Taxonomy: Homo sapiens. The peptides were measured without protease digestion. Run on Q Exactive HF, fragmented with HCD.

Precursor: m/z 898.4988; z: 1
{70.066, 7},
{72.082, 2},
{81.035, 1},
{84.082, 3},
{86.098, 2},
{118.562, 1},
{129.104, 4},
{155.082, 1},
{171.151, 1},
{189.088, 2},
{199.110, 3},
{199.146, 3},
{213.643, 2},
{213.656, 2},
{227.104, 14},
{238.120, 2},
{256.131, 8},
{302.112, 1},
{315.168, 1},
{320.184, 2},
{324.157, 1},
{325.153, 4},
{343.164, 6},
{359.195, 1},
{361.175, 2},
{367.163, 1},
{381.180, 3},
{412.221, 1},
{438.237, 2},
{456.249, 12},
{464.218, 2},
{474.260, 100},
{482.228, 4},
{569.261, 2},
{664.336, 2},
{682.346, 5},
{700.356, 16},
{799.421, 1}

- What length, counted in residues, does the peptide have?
  9 residues in total.

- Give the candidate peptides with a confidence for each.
  VVPEPGTSL [very high, 99%]

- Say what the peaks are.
  320.184: y(3) +TSL; 474.260: y(5) +PG; 700.356: y(7) +PE; 799.421: y(8) +V; 199.146: b(2) +VV; 359.195: y(4)-H2O; 456.249: y(5)-H2O; 682.346: y(7)-H2O; 171.151: a(2); 155.082: int. PG; 189.088: int. TS; 199.110: int. PE-CO; 227.104: int. PE; 238.120: int. PGT-H2O; 256.131: int. PGT; 324.157: int. PEP; 343.164: int. PGTS; 381.180: int. PEPG; 482.228: int. PEPGT; 569.261: int. PEPGTS; 70.066: immonium P; 72.082: immonium V; 86.098: immonium L/I

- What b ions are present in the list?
  b2.

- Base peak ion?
  m/z 474.260 is assigned as y(5), that is, the last 5 residues (PGTSL), charge 1+.